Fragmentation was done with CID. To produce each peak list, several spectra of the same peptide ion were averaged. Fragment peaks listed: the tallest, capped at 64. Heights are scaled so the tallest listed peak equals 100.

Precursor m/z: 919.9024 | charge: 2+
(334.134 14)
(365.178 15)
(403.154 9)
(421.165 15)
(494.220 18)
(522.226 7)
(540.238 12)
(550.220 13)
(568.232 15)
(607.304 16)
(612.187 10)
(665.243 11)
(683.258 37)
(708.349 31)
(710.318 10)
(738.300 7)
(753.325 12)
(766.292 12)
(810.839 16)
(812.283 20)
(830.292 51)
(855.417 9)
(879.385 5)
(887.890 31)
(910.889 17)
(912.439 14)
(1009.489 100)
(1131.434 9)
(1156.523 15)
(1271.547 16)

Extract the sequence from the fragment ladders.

Precursor m/z = 919.9024, charge = 2+, neutral mass = 1837.790 Da.

Here is the y series, read from the C-terminus and starting from water plus a proton (19.018):
y? 365.178: +346.160 = a stretch that the mass alone does not identify
y? 494.220: +129.042 = E
y? 607.304: +113.084 = L/I
y? 708.349: +101.045 = T
y? 855.417: +147.068 = F
y? 912.439: +57.022 = G
y? 1009.489: +97.050 = P
y? 1156.523: +147.034 = M(+15.99)
y? 1271.547: +115.024 = D
Last y -> MH+ (whole peptide): 567.25 = a stretch that the mass alone does not identify

Stepping through the b ions from the N-terminus, beginning from a proton (1.007):
b? 334.134: +333.127 = a gap that may be M(+15.99) + W (this step gives no order)
b? 421.165: +87.031 = S
b? 568.232: +147.067 = F
b? 683.258: +115.026 = D
b? 830.292: +147.034 = M(+15.99)
b? 1131.434: +301.142 = a stretch that the mass alone does not identify

The steps fix (333.127 Da)SFDM(ox)PGFTLE(346.160 Da), where a mass stands for residues that they leave open. L stands for leucine or isoleucine, which have the same mass.

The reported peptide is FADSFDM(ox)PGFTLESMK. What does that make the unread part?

333.127 = FAD (calculated 333.132)
346.160 = SMK (calculated 346.167)
Its calculated mass is 1837.790 Da, and the precursor gives 1837.790.

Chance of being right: 0.99
Explained peaks: y3 (365.178), y4 (494.220), y5 (607.304), y6 (708.349), y7 (855.417), y8 (912.439), y9 (1009.489), y10 (1156.523), y11 (1271.547), y13(2+) (753.325), y14(2+) (810.839), b3 (334.134), b4 (421.165), b5 (568.232), b6 (683.258), b7 (830.292), b10 (1131.434), b4-H2O (403.154), b5-H2O (550.220), b6-H2O (665.243), b7-CH4SO (766.292), b7-H2O (812.283), a5 (540.238), precursor-CH4SO(2+) (887.890), precursor-H2O(2+) (910.889)